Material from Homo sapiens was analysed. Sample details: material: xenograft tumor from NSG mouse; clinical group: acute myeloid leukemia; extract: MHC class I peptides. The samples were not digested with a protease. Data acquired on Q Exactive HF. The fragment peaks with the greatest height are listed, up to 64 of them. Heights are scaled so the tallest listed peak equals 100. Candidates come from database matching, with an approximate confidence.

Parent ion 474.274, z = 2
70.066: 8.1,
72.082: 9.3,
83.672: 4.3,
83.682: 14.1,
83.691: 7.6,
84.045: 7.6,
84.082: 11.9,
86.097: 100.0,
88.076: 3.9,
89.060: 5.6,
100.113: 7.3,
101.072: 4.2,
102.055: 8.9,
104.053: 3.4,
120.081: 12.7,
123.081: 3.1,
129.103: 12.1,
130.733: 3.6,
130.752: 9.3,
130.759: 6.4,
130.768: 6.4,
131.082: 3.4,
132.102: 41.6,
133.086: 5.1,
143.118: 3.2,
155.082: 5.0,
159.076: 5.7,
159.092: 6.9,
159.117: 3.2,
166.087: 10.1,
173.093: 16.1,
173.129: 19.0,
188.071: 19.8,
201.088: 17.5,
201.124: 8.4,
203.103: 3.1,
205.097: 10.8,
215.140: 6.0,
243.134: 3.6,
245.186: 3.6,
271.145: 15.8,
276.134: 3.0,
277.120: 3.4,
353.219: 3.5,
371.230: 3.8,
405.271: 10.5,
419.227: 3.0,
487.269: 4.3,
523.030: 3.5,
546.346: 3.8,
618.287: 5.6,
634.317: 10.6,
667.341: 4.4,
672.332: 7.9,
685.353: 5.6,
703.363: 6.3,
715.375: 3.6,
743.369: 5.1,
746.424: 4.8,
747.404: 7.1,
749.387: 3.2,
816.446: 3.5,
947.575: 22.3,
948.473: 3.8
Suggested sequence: KEITGSSLI
Conf.: 0.70
Runners-up: TLVGSSGTIL (confidence 0.15)
Precursor neutral mass: 946.533 Da
Annotation under the best match:
- 84.045: imm E-H2O
- 84.082: imm K-NH3
- 86.097: imm L/I
- 102.055: imm E
- 132.102: y1
- 245.186: y2
- 353.219: b3-H2O
- 371.230: b3
- 685.353: b7-H2O
- 703.363: b7
- 816.446: b8